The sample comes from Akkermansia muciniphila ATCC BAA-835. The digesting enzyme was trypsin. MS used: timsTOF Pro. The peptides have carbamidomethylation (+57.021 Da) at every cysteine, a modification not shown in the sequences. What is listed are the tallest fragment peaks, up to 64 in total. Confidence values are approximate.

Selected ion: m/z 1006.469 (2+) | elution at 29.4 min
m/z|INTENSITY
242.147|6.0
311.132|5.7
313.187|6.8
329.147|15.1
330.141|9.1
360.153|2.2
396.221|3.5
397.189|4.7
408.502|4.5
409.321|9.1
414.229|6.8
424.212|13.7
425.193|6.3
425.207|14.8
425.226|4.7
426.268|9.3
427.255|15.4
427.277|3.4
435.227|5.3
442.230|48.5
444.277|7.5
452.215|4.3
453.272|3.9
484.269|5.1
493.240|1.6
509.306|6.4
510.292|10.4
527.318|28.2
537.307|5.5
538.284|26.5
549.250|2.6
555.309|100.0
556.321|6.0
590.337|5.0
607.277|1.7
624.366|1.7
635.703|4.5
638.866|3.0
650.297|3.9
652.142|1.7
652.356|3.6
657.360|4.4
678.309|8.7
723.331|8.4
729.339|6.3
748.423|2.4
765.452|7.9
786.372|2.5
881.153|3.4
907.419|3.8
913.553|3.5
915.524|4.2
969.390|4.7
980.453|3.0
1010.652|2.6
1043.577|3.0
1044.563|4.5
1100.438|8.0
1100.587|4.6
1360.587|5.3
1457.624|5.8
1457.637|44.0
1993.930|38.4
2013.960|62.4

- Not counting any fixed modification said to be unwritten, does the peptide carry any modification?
  No modification to report.

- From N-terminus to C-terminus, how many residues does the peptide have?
  The peptide is 17 residues long.

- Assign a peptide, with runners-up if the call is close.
    QAELLPIFMGMMTDMQR	90%

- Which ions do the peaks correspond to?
  311.132 (b(3)-H2O); 329.147 (b(3)); 424.212 (b(4)-H2O); 425.207 (b(4)-NH3); 427.255 (internal AELL); 442.230 (b(4)); 453.272 (internal ELLP); 527.318 (a(5)); 537.307 (b(5)-H2O); 538.284 (b(5)-NH3); 549.250 (y(4)); 555.309 (b(5)); 650.297 (y(5)); 652.356 (b(6)); 748.423 (b(7)-NH3); 765.452 (b(7)); 969.390 (y(8)); 1043.577 (b(9)); 1100.438 (y(9)); 1100.587 (b(10)); 1360.587 (y(11)); 1457.637 (y(12))

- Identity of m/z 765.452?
  m/z 765.452 is assigned as b(7), that is, the first 7 residues (QAELLPI), charge 1+.

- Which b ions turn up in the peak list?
  b3, b4, b5, b6, b7, b9 and b10.

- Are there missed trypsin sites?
  Count: 0.

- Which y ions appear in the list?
  y4, y5, y8, y9, y11 and y12.